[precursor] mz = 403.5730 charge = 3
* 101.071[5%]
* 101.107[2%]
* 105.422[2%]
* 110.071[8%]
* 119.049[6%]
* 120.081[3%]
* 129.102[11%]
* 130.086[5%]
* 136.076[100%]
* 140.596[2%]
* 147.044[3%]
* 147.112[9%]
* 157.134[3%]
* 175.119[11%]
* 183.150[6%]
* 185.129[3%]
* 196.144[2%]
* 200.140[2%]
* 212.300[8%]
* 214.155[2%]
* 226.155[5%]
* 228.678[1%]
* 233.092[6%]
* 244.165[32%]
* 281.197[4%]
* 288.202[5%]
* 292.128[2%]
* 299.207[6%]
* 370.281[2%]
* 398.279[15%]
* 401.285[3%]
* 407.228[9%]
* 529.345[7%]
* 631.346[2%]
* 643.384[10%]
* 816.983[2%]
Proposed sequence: KAVVYQIYPK
Confidence: confident
Monoisotopic mass: 1207.6965 Da; Precursor error: +0.6 ppm; Explained intensity: 69%; Protein's organism: Bacillus subtilis
Fragment assignments: 136.076 -> immonium Y, 244.165 -> y2, 398.279 -> b4, 129.102 -> y1-H2O, 147.112 -> y1, 407.228 -> y3, 299.207 -> b3, 226.155 -> y2-H2O, 101.071 -> immonium Q, 130.086 -> y1-NH3, 281.197 -> b3-H2O, 631.346 -> y5-NH3, 370.281 -> a4, 292.128 -> int. YQ, 200.140 -> b2, 101.107 -> a1

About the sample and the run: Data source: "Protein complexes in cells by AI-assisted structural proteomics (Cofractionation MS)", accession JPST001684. The sample was sourced from Bacillus subtilis subsp. subtilis str. 168. The sample: strain: 168. Digestion: trypsin. Analysis was carried out on Q Exactive.